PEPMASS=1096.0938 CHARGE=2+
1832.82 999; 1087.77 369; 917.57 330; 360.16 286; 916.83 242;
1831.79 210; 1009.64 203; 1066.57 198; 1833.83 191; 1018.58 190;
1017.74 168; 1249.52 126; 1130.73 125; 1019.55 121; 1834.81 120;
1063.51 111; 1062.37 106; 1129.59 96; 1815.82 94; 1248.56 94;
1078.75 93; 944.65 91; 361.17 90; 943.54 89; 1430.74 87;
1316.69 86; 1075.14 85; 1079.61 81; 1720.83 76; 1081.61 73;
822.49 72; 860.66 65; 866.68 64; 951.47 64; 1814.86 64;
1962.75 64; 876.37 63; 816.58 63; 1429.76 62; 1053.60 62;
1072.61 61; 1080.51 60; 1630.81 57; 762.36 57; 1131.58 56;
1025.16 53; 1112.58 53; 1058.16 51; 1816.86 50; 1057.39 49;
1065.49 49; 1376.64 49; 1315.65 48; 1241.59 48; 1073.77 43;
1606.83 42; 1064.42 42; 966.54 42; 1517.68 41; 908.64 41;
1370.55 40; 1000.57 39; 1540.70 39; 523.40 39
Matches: {"[TMT6plex]-EINK[TMT6plex]WWNSLSDGQR": "very high, 99%"}
Modified residues: a TMT 6/10/11-plex tag on the N-terminus and a TMT 6/10/11-plex tag on K4
Formula: C92[13C]8H153N25[15N]2O28
Calculated monoisotopic mass: 2190.1587 Da
Mass error: +6.5 ppm
Share of listed intensity explained: 41%
Backbone bonds with an ion: 7 of 13
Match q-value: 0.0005
Taxon: Mus musculus
Order not shown by the fragments: N3-K4, S8-D11, G12-R14
Labelled peaks:
y3 +GQR	360.16
y7	762.36
y8 +N	876.37
y9 +W	1062.37
y10 +W	1248.56
y12++ +NK[TMT6plex]	860.66
y13 +I	1832.82
b4	943.54
b5 +W	1129.59
b6 +W	1315.65
b7 +N	1429.76
b11	1831.79
y13-NH3	1815.82
b5-NH3	1112.58
y13++ or b11++	916.83
y3 iso1	361.17
y13-NH3 iso1	1816.86
y13 iso1	1833.83

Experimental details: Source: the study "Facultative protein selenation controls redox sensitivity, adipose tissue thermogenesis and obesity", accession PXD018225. Taxonomy: Mus musculus. The protease used was trypsin. Run on LTQ Orbitrap Velos, fragmented with CID. Fragment m/z values are accurate only to about 0.5.